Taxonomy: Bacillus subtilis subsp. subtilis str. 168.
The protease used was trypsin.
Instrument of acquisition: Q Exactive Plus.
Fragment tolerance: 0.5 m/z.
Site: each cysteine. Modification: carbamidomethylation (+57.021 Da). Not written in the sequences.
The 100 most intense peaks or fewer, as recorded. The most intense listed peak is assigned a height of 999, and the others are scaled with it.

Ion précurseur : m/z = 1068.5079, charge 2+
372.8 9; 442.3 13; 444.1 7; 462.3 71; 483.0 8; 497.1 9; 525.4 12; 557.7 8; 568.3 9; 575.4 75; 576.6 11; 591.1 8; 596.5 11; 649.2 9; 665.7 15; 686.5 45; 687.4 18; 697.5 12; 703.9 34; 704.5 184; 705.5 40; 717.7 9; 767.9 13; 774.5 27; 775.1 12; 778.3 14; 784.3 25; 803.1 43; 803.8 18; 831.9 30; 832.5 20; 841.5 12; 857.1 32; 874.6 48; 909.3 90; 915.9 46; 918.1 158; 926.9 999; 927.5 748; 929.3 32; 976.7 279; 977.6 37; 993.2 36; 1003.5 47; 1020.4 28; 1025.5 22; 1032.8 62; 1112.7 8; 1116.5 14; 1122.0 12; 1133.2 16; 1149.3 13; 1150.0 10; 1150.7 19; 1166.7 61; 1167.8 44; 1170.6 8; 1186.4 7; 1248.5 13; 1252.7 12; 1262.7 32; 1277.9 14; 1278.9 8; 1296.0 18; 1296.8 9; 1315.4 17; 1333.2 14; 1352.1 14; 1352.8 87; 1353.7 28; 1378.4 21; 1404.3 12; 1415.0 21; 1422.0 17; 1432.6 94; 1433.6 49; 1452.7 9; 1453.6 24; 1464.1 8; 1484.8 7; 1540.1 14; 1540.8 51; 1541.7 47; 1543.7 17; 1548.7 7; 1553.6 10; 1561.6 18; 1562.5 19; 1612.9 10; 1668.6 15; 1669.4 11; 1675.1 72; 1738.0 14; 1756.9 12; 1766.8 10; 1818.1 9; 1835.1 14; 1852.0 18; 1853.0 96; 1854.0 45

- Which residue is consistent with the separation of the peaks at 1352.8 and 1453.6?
  That is a gap of 100.8, so it matches threonine (T) (residue mass 101.0).

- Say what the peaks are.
  y4+ 462.3, y5+ 575.4, y5+ isotope 576.6, y6-H2O+ 686.5, y6-H2O+ isotope 687.4, y6+ 704.5, y6+ isotope 705.5, y8+ 874.6, y18-H2O++ 918.1, y18++ 926.9, y19++ 976.7, y9+ 1003.5, y10+ 1166.7, y10+ isotope 1167.8, b13+ 1262.7, y12+ 1352.8, y12+ isotope 1353.7, b15-H2O+ 1415.0, b15+ 1432.6, b15+ isotope 1433.6, y13+ 1453.6, y14+ 1540.8, y14+ isotope 1541.7, b17+ 1675.1, y18+ 1853.0, y18+ isotope 1854.0

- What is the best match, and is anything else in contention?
  ALVPSGASTGEYEAVELRDGD (0.99)

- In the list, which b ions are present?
  b13, b15 and b17.